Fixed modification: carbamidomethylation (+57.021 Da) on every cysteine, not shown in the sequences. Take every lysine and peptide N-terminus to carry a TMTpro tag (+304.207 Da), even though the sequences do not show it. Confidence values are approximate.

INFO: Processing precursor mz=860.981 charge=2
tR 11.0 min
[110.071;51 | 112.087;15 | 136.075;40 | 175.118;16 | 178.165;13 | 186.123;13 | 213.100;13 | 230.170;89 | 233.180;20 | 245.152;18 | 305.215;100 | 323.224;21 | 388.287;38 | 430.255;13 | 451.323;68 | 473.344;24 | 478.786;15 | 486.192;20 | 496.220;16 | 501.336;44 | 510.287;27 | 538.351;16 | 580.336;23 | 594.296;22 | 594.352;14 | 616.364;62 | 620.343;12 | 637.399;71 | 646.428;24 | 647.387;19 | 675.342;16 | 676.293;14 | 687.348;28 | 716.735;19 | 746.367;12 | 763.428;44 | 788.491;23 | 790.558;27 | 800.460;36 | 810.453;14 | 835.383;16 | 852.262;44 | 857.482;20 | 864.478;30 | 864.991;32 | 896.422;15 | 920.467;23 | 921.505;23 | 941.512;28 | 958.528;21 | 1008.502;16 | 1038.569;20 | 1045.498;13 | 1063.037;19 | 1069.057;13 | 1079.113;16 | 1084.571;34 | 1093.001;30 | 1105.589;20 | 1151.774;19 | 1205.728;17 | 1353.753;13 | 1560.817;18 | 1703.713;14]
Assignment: PVDFTGYWK [near certain]
Mods: only the fixed ones
Calculated mass: 1719.9481 Da
Intensity explained: 40%
Cleavages seen: 7 of 8
Protein: Retinol-binding protein 1 (RBP1, P09455)
Protein positions: 2-10
Protein's organism: Homo sapiens
Annotation: {"y(1)": 451.323, "y(2)": 637.399, "y(3)": 800.460, "y(4)": 857.482, "y(5)": 958.528, "y(6)": 1105.589, "b(2)": 501.336, "b(3)": 616.364, "b(4)": 763.428, "b(5)": 864.478, "b(6)": 921.505, "b(7)": 1084.571, "y(5)-NH3": 941.512, "a(2)": 473.344, "immonium Y": 136.075, "intact tag": 305.215}

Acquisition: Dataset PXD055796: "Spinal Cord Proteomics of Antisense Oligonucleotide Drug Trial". The material is from Homo sapiens. The sample: run type: fraction series; material: spinal cord tissue; extract: high-pH reversed-phase peptide fraction; fraction: 23. The peptides come from proteins digested with trypsin. Spectra were acquired by HCD fragmentation; the instrument was Orbitrap Astral.